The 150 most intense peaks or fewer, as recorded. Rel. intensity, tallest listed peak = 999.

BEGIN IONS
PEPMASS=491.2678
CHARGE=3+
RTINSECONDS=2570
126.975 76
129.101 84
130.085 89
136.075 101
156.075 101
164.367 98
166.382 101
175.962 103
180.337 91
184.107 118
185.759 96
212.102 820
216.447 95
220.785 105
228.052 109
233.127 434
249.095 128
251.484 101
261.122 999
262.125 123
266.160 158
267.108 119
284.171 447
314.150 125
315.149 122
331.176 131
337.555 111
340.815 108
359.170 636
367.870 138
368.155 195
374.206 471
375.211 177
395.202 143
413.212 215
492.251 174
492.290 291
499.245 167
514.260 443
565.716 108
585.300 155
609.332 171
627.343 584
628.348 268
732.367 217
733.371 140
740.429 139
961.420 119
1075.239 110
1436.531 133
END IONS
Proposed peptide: (+26)-YAIPNFLLTEHK 0.90
Mods: an acetaldehyde adduct on the N-terminus
Calculated mass: 1470.7871 Da
Error: -3.8 ppm
Backbone bonds with an ion: 8 of 11
Species: Flavobacterium johnsoniae
Neutral mass: 1470.782 Da
Annotation:
m/z 129.101: y1-18
m/z 130.085: y1-17
m/z 136.075: imm. Y
m/z 184.107: PN-28 internal
m/z 212.102: PN internal
m/z 233.127: a2
m/z 249.095: EH-18 internal
m/z 261.122: b2
m/z 262.125: b2 isotope
m/z 266.160: y2-18
m/z 267.108: EH internal
m/z 284.171: y2
m/z 359.170: PNF internal
m/z 368.155: TEH internal
m/z 374.206: b3
m/z 375.211: b3 isotope
m/z 395.202: y3-18
m/z 413.212: y3
m/z 514.260: y4
m/z 585.300: b5
m/z 609.332: y5-18
m/z 627.343: y5
m/z 628.348: y5 isotope
m/z 732.367: b6
m/z 733.371: b6 isotope
m/z 740.429: y6

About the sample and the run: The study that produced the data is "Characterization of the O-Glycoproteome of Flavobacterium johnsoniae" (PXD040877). Organism of origin: Flavobacterium johnsoniae UW101. Experimental condition: strain: UW101; material: soluble fraction; extract: SDS-PAGE gel bands, trypsin digest. The peptides come from proteins digested with trypsin. Measurements were performed with Orbitrap Fusion Lumos as the instrument.